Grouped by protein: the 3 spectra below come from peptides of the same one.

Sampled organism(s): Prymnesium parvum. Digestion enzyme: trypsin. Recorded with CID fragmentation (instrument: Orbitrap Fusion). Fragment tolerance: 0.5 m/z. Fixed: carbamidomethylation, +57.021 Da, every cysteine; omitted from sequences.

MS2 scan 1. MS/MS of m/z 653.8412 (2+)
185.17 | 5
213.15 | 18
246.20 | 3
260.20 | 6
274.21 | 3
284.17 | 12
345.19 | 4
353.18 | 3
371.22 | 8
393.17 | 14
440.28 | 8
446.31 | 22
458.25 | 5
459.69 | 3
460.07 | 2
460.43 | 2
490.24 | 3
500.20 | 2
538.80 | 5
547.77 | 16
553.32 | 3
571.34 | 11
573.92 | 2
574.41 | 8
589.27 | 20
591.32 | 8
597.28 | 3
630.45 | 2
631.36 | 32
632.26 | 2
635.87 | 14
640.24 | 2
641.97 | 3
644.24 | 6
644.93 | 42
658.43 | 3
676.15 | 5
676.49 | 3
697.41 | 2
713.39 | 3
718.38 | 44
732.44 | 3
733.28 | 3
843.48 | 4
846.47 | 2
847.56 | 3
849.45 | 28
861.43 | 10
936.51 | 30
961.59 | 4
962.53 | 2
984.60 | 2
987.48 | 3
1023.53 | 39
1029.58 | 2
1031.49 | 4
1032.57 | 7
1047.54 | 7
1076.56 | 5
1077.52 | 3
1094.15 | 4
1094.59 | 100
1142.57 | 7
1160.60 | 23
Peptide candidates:
  LVASSMSGQWLK (confident, 99%)
Fragment matches:
185.17 | 5 <a2>
213.15 | 18 <b2>
246.20 | 3 <?>
260.20 | 6 <y2>
274.21 | 3 <?>
284.17 | 12 <b3>
345.19 | 4 <?>
353.18 | 3 <b4-H2O>
371.22 | 8 <b4>
393.17 | 14 <?>
440.28 | 8 <b5-H2O>
446.31 | 22 <y3>
458.25 | 5 <b5>
459.69 | 3 <?>
460.07 | 2 <?>
460.43 | 2 <?>
490.24 | 3 <?>
500.20 | 2 <?>
538.80 | 5 <?>
547.77 | 16 <y10++>
553.32 | 3 <?>
571.34 | 11 <b6-H2O>
573.92 | 2 <?>
574.41 | 8 <y4>
589.27 | 20 <b6>
591.32 | 8 <?>
597.28 | 3 <y11++>
630.45 | 2 <?>
631.36 | 32 <y5>
632.26 | 2 <y5 13C>
635.87 | 14 <?>
640.24 | 2 <?>
641.97 | 3 <?>
644.24 | 6 <?>
644.93 | 42 <precursor-H2O++>
658.43 | 3 <b7-H2O>
676.15 | 5 <?>
676.49 | 3 <b7>
697.41 | 2 <?>
713.39 | 3 <?>
718.38 | 44 <y6>
732.44 | 3 <?>
733.28 | 3 <b8>
843.48 | 4 <b9-H2O>
846.47 | 2 <?>
847.56 | 3 <?>
849.45 | 28 <y7>
861.43 | 10 <b9>
936.51 | 30 <y8>
961.59 | 4 <?>
962.53 | 2 <?>
984.60 | 2 <?>
987.48 | 3 <?>
1023.53 | 39 <y9>
1029.58 | 2 <b10-H2O>
1031.49 | 4 <?>
1032.57 | 7 <?>
1047.54 | 7 <b10>
1076.56 | 5 <y10-H2O>
1077.52 | 3 <?>
1094.15 | 4 <?>
1094.59 | 100 <y10>
1142.57 | 7 <b11-H2O>
1160.60 | 23 <b11>

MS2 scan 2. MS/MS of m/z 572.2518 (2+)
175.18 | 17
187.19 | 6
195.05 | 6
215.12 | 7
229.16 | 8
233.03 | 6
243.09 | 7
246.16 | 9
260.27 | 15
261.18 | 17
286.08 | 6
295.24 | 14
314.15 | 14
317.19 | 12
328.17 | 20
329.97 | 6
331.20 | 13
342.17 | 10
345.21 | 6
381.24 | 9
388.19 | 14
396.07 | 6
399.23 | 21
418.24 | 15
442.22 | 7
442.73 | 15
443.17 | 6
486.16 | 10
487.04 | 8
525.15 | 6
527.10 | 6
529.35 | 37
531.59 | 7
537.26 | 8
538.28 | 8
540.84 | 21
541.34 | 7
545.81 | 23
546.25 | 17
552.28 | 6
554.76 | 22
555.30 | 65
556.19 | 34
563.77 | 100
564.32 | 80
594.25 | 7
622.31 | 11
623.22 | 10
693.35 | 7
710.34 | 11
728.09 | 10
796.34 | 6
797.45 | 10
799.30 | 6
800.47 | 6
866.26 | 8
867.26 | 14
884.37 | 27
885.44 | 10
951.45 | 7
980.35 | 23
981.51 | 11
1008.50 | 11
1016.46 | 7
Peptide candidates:
  EMSSSSM[Oxidation]GAIK (confident, 99%)
Fragment matches:
175.18 | 17 <?>
187.19 | 6 <?>
195.05 | 6 <?>
215.12 | 7 <?>
229.16 | 8 <?>
233.03 | 6 <a2>
243.09 | 7 <b2-H2O>
246.16 | 9 <?>
260.27 | 15 <y2>
261.18 | 17 <b2>
286.08 | 6 <?>
295.24 | 14 <?>
314.15 | 14 <y3-NH3>
317.19 | 12 <?>
328.17 | 20 <?>
329.97 | 6 <?>
331.20 | 13 <y3>
342.17 | 10 <?>
345.21 | 6 <?>
381.24 | 9 <?>
388.19 | 14 <y4>
396.07 | 6 <?>
399.23 | 21 <?>
418.24 | 15 <?>
442.22 | 7 <y9++>
442.73 | 15 <?>
443.17 | 6 <?>
486.16 | 10 <?>
487.04 | 8 <?>
525.15 | 6 <?>
527.10 | 6 <?>
529.35 | 37 <?>
531.59 | 7 <?>
537.26 | 8 <?>
538.28 | 8 <?>
540.84 | 21 <?>
541.34 | 7 <?>
545.81 | 23 <?>
546.25 | 17 <?>
552.28 | 6 <?>
554.76 | 22 <?>
555.30 | 65 <?>
556.19 | 34 <?>
563.77 | 100 <?>
564.32 | 80 <?>
594.25 | 7 <?>
622.31 | 11 <y6>
623.22 | 10 <?>
693.35 | 7 <?>
710.34 | 11 <?>
728.09 | 10 <?>
796.34 | 6 <y8>
797.45 | 10 <?>
799.30 | 6 <?>
800.47 | 6 <?>
866.26 | 8 <b9-H2O>
867.26 | 14 <?>
884.37 | 27 <b9>
885.44 | 10 <b9 13C>
951.45 | 7 <?>
980.35 | 23 <?>
981.51 | 11 <?>
1008.50 | 11 <?>
1016.46 | 7 <?>

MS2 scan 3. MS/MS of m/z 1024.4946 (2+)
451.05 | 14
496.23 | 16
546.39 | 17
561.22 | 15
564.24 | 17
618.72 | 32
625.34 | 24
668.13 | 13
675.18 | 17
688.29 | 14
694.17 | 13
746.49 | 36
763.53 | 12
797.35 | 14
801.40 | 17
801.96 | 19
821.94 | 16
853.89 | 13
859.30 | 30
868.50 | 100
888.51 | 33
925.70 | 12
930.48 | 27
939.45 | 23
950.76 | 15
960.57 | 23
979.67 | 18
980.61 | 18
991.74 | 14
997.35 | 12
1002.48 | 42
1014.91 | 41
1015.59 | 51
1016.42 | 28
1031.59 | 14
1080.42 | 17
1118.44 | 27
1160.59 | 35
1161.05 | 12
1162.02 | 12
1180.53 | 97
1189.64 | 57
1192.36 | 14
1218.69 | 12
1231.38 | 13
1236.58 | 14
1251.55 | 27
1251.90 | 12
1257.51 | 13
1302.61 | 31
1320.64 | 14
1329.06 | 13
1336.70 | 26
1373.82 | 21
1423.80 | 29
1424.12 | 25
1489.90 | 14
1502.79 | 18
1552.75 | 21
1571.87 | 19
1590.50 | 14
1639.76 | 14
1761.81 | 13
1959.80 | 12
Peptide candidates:
  GITHSESFATEAAAESALQK (confident, 99%)
Fragment matches:
451.05 | 14 <?>
496.23 | 16 <b5>
546.39 | 17 <y5>
561.22 | 15 <?>
564.24 | 17 <?>
618.72 | 32 <?>
625.34 | 24 <b6>
668.13 | 13 <?>
675.18 | 17 <?>
688.29 | 14 <?>
694.17 | 13 <?>
746.49 | 36 <y7>
763.53 | 12 <?>
797.35 | 14 <?>
801.40 | 17 <?>
801.96 | 19 <?>
821.94 | 16 <?>
853.89 | 13 <?>
859.30 | 30 <b8>
868.50 | 100 <?>
888.51 | 33 <y9>
925.70 | 12 <?>
930.48 | 27 <b9>
939.45 | 23 <y18++>
950.76 | 15 <?>
960.57 | 23 <?>
979.67 | 18 <?>
980.61 | 18 <?>
991.74 | 14 <?>
997.35 | 12 <?>
1002.48 | 42 <?>
1014.91 | 41 <?>
1015.59 | 51 <precursor-H2O++>
1016.42 | 28 <?>
1031.59 | 14 <b10>
1080.42 | 17 <?>
1118.44 | 27 <?>
1160.59 | 35 <b11>
1161.05 | 12 <?>
1162.02 | 12 <?>
1180.53 | 97 <?>
1189.64 | 57 <y12>
1192.36 | 14 <?>
1218.69 | 12 <?>
1231.38 | 13 <?>
1236.58 | 14 <?>
1251.55 | 27 <?>
1251.90 | 12 <?>
1257.51 | 13 <?>
1302.61 | 31 <b13>
1320.64 | 14 <?>
1329.06 | 13 <?>
1336.70 | 26 <y13>
1373.82 | 21 <b14>
1423.80 | 29 <y14>
1424.12 | 25 <?>
1489.90 | 14 <?>
1502.79 | 18 <b15>
1552.75 | 21 <y15>
1571.87 | 19 <?>
1590.50 | 14 <?>
1639.76 | 14 <y16>
1761.81 | 13 <?>
1959.80 | 12 <?>

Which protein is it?
Acetyl-CoA carboxylase (AB1Y20_014521, A0AB34IBJ9).